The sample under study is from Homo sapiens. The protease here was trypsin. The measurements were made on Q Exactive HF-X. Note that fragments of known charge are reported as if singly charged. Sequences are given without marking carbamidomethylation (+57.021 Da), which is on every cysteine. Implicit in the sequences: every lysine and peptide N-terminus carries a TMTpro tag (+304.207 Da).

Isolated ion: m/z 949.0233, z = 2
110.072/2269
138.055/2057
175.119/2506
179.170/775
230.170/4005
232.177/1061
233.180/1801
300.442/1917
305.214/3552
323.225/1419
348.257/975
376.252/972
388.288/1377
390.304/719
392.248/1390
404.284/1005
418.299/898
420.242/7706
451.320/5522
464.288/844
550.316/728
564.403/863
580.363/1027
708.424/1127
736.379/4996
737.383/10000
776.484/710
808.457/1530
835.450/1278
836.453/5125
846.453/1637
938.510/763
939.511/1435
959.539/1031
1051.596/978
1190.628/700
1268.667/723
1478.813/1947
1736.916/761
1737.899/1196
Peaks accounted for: 305.214 (cleaved tag); 392.248 (a1); 420.242 (b1); 451.320 (y1); 580.363 (y2); 708.424 (y3); 846.453 (b5); 938.510 (y5); 959.539 (b6); 1051.596 (y6)
Possible sequences:
1) DPLSEITEQEK [99%]
Theoretical neutral mass: 1896.0337 Da; Bond coverage: 6 of 10; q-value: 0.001